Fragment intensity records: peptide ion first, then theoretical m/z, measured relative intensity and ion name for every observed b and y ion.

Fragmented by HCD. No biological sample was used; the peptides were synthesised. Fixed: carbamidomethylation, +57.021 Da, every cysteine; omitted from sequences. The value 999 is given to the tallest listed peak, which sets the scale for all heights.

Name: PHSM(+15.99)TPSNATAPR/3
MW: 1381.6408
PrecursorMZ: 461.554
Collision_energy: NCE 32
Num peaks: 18
175.12 134 y1
235.12 396 b2
272.17 311 y2
285.62 57 b5++
322.15 66 b3
343.21 550 y3
407.21 77 y8++
434.68 42 b8++
444.26 999 y4
469.19 191 b4
470.20 99 b9++
515.29 533 y5
570.23 472 b5
629.34 467 y6
716.37 203 y7
754.32 90 b7
813.42 77 y8
868.36 104 b8

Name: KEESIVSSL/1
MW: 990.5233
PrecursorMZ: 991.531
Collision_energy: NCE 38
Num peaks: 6
219.13 163 y2
258.14 923 b2
387.19 996 b3
474.22 999 b4
587.30 926 b5
686.37 291 b6

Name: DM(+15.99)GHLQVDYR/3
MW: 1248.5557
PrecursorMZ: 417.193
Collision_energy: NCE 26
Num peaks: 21
175.12 62 y1
227.11 17 y3++
229.08 9 b4++
263.07 28 b2
276.64 35 y4++
285.62 11 b5++
338.18 999 y2
349.65 32 b6++
397.21 13 y6++
453.21 370 y3
456.70 11 b8++
457.15 81 b4
465.74 82 y7++
494.25 273 y8++
552.28 327 y4
567.77 478 y9++
570.23 38 b5
680.34 155 y5
698.29 61 b6
793.42 169 y6
797.36 81 b7

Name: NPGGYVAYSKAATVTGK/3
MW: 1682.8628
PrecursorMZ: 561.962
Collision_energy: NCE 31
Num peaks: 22
147.11 366 y1
204.13 192 y2
212.10 259 b2
305.18 253 y3
324.19 48 y7++
388.24 87 y8++
404.25 68 y4
431.75 184 y9++
505.30 139 y5
513.28 272 y10++
548.80 709 y11++
576.34 242 y6
598.34 999 y12++
647.37 563 y7
679.87 137 y13++
708.38 278 y14++
736.89 731 y15++
775.47 107 y8
785.42 133 y16++
862.50 220 y9
1025.56 138 y10
1096.60 94 y11

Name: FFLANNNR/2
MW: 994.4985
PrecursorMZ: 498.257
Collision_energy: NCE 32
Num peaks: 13
175.12 77 y1
289.16 23 y2
294.65 6 y5++
295.14 325 b2
351.19 18 y6++
403.20 40 y3
408.23 36 b3
424.72 5 y7++
479.27 3 b4
517.25 231 y4
588.28 673 y5
701.37 999 y6
848.44 141 y7

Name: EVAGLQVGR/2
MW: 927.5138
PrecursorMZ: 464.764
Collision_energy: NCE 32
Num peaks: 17
175.12 76 y1
229.12 207 b2
230.14 28 y4++
232.14 258 y2
286.68 68 y5++
300.16 15 b3
315.19 17 y6++
331.21 369 y3
350.71 37 y7++
357.18 19 b4
400.24 4 y8++
459.27 666 y4
572.35 170 y5
598.32 2 b6
629.37 585 y6
700.41 999 y7
799.48 17 y8

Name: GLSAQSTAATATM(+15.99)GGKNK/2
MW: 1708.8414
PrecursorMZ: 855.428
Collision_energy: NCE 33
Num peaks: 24
147.11 59 y1
171.11 301 b2
258.14 463 b3
261.16 215 y2
329.18 219 b4
446.27 91 y4
457.24 191 b5
503.29 375 y5
544.27 122 b6
627.31 146 y13++
645.32 37 b7
650.33 272 y6
691.34 210 y14++
726.86 213 y15++
751.38 439 y7
770.38 296 y16++
822.41 401 y8
923.46 656 y9
994.50 923 y10
1065.54 799 y11
1166.58 654 y12
1253.62 999 y13
1381.67 293 y14
1452.71 36 y15

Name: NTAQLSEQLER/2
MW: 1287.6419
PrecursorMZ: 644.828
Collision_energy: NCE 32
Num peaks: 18
175.12 141 y1
216.10 767 b2
287.14 149 b3
304.16 151 y2
415.19 111 b4
417.25 84 y3
501.76 10 y8++
528.28 93 b5
545.30 143 y4
674.35 203 y5
744.35 25 b7
761.38 999 y6
872.41 9 b8
874.46 843 y7
985.49 192 b9
1002.52 632 y8
1073.56 607 y9
1174.61 13 y10

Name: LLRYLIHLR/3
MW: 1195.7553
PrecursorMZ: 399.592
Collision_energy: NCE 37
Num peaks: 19
175.12 980 y1
192.14 21 b3++
213.13 414 y3++
227.18 74 b2
269.68 15 y4++
288.20 721 y2
383.28 686 b3
407.75 14 y6++
425.26 999 y3
455.29 13 b7++
485.80 74 y7++
538.35 246 y4
542.34 313 y8++
546.34 559 b4
651.43 106 y5
659.42 512 b5
772.51 73 b6
814.49 160 y6
909.57 14 b7

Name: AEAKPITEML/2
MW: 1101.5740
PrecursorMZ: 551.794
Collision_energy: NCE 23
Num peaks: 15
132.10 414 y1
201.09 152 b2
263.14 296 y2
272.12 25 b3
392.18 31 y3
400.22 30 b4
420.73 175 b8++
486.25 118 b9++
610.36 59 b6
703.37 35 y6
711.40 78 b7
831.46 59 y7
840.45 999 b8
902.50 174 y8
971.49 453 b9

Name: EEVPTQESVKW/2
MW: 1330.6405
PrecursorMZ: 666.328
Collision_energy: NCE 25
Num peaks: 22
205.10 76 y1
259.09 603 b2
333.19 140 y2
358.16 175 b3
388.70 2 y6++
432.26 15 y3
455.21 3 b4
487.75 881 y8++
519.29 56 y4
537.28 205 y9++
556.26 4 b5
648.34 72 y5
684.32 7 b6
776.39 40 y6
813.36 10 b7
877.44 63 y7
900.39 9 b8
974.49 999 y8
999.46 20 b9
1073.56 103 y9
1127.56 8 b10
1202.61 3 y10

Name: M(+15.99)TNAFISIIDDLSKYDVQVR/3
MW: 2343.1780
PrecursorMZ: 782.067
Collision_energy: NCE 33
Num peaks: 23
175.12 103 y1
249.09 532 b2
363.13 164 b3
402.25 91 y3
434.17 328 b4
501.31 201 y4
611.82 158 y10++
669.34 129 y11++
725.88 368 y12++
779.40 397 y6
782.42 930 y13++
825.94 999 y14++
882.48 674 y15++
907.50 182 y7
956.01 679 y16++
991.53 314 y17++
994.53 288 y8
1048.55 340 y18++
1107.62 100 y9
1222.64 143 y10
1337.67 328 y11
1450.75 247 y12
1650.87 146 y14

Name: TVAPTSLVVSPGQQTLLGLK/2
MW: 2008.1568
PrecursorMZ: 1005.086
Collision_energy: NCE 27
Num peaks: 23
147.11 52 y1
201.12 119 b2
260.20 34 y2
272.16 77 b3
317.22 142 y3
430.30 69 y4
470.26 53 b5
543.39 39 y5
557.29 60 b6
670.38 176 b7
769.45 212 b8
770.46 83 y15++
772.49 30 y7
868.51 73 b9
869.51 319 y17++
905.03 122 y18++
955.55 52 b10
957.57 45 y9
1054.63 818 y10
1141.66 999 y11
1240.73 697 y12
1339.79 375 y13
1452.88 71 y14

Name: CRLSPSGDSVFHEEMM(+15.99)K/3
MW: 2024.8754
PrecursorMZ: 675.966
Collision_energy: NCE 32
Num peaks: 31
147.11 518 y1
159.07 73 b2++
294.15 213 y2
317.14 114 b2
379.68 50 b7++
410.67 353 y6++
425.19 125 y3
437.20 256 b8++
480.71 323 b9++
484.20 329 y7++
517.26 423 b4
530.25 145 b10++
554.23 142 y4
577.25 221 y9++
603.78 54 b11++
672.31 208 b12++
683.27 351 y5
701.34 148 b6
736.83 421 b13++
755.32 134 y13++
758.36 148 b7
801.35 999 b14++
820.33 331 y6
866.87 269 b15++
873.39 785 b8
940.39 151 b16++
960.42 667 b9
967.40 325 y7
1059.49 607 b10
1066.47 111 y8
1206.56 399 b11